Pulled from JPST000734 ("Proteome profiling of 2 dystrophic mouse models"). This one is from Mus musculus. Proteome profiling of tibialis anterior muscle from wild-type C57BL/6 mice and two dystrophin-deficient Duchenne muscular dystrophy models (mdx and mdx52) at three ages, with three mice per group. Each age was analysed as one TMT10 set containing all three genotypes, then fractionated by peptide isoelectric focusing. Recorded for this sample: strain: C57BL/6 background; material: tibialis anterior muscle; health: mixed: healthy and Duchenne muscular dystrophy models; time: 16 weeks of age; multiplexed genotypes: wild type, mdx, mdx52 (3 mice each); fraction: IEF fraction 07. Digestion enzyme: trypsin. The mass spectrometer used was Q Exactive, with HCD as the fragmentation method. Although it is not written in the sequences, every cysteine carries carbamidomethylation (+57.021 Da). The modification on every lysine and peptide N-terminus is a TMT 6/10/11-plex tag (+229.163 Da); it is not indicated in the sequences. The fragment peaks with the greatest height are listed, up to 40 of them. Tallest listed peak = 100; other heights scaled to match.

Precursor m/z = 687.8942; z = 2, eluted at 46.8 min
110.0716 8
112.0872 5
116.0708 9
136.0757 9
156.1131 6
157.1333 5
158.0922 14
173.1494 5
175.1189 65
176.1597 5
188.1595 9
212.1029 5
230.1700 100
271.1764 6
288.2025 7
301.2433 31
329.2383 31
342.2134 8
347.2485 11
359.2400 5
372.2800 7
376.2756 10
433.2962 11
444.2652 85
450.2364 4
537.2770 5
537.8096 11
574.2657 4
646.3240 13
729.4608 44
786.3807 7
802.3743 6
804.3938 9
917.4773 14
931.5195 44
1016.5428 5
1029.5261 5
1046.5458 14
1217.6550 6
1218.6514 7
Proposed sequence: VN[+0.9840]SDGTLVALR - 0.99
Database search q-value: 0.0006 | Order not fixed by the main ion series: S3-D4, G5-T6
Ion assignments:
Imm-R-NH3	112.0872
y1-NH3	158.0922
y1	175.1189
whole tag	230.1700
y2-NH3	271.1764
y2	288.2025
a1	301.2433
b1	329.2383
y3-NH3	342.2134
y3	359.2400
b2	444.2652
b4	646.3240
y7	729.4608
b6-H2O	786.3807
b6	804.3938
b7	917.4773
y9	931.5195
b8	1016.5428
y10-NH3	1029.5261
y10	1046.5458